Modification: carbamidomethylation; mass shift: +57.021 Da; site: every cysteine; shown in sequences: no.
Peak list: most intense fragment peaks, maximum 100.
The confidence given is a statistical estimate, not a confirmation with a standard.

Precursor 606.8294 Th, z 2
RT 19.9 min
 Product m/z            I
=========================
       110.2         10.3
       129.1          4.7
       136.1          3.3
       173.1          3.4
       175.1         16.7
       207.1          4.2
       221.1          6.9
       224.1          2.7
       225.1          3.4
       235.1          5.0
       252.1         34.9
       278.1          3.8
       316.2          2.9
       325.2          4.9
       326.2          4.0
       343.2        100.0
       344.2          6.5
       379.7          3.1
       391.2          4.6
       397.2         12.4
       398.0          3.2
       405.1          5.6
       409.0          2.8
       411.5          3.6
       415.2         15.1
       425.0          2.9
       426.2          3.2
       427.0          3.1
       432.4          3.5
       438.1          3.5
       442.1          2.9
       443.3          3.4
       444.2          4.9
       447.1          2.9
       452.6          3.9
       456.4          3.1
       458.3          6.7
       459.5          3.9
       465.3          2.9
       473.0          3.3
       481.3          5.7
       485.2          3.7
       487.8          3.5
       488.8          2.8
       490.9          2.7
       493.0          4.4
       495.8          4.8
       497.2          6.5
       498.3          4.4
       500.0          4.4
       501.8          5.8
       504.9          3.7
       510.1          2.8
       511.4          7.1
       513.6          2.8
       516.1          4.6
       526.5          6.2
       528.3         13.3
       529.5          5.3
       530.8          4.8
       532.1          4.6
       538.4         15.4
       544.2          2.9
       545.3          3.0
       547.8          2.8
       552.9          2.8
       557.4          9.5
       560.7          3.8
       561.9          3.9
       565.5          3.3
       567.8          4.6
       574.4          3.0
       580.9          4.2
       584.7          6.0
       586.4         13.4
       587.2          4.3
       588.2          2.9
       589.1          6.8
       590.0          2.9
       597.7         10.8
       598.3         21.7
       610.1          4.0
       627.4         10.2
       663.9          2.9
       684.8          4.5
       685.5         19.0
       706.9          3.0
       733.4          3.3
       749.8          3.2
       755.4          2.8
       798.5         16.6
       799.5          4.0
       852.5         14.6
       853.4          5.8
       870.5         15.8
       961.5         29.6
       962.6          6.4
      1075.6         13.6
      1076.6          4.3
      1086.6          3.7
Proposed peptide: HNYLVKDPAR - 99%
Backbone bonds with an ion: 8 of 9 | Neutral mass: 1211.644 Da
What each peak is: 136.1 [imm. Y] | 175.1 [y1] | 224.1 [a2] | 235.1 [b2-NH3] | 252.1 [b2] | 325.2 [y3-H2O] | 343.2 [y3] | 397.2 [b3-H2O] | 398.0 [b3-H2O 13C] | 415.2 [b3] | 458.3 [y4] | 528.3 [b4] | 529.5 [b4 13C] | 538.4 [y9++] | 586.4 [y5] | 587.2 [y5 13C] | 597.7 [precursor-H2O++] | 627.4 [b5] | 685.5 [y6] | 755.4 [b6] | 798.5 [y7] | 799.5 [y7 13C] | 852.5 [b7-H2O] | 870.5 [b7] | 961.5 [y8] | 962.6 [y8 13C] | 1075.6 [y9] | 1076.6 [y9 13C]

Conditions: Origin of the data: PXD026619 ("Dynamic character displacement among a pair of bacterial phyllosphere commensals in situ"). Species in the dataset: Rhizobium sp. Leaf68 and Sphingomonas sp. Leaf257. The digest was prepared with trypsin. Instrument: Orbitrap Fusion; fragmentation: HCD. Low-resolution MS/MS; allow 0.5 m/z on fragment masses.